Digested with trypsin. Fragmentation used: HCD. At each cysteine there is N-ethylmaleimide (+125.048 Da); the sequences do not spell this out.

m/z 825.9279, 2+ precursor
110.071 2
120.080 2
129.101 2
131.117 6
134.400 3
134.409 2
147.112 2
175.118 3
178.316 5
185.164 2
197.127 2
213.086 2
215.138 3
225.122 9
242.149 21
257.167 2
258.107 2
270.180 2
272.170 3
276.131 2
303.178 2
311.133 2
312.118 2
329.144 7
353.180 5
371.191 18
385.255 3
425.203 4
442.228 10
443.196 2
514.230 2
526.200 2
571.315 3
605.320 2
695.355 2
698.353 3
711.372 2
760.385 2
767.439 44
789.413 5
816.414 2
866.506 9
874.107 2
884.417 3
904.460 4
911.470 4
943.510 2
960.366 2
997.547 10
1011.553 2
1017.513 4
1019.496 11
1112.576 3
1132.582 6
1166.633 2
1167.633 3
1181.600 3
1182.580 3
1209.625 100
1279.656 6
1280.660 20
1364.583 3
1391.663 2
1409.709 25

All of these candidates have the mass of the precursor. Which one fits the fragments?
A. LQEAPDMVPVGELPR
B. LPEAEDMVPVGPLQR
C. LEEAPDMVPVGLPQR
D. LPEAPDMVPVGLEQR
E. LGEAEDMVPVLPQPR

Option A: LQEAPDMVPVGELPR. The b and y ions that match come to 16 for A, 2 for B, 2 for C, 2 for D and 4 for E.

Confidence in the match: 99%
Peak labels: {"y11": 1209.625, "y7": 767.439, "y13": 1409.709, "b2": 242.149, "y12": 1280.660, "b3": 371.191, "y9": 997.547, "b4": 442.228, "b2-NH3": 225.122, "y8": 866.506, "int QEA": 329.144, "b3-H2O": 353.180, "b4-NH3": 425.203, "y10": 1112.576, "y3": 385.255, "y2": 272.170, "y1": 175.118, "y5": 571.315, "b8": 884.417, "int PDMV": 443.196, "y11(2+)": 605.320, "int QEA-H2O": 311.133, "int QE": 258.107, "int PD": 213.086, "y14-H2O(2+)": 760.385, "int VP": 197.127}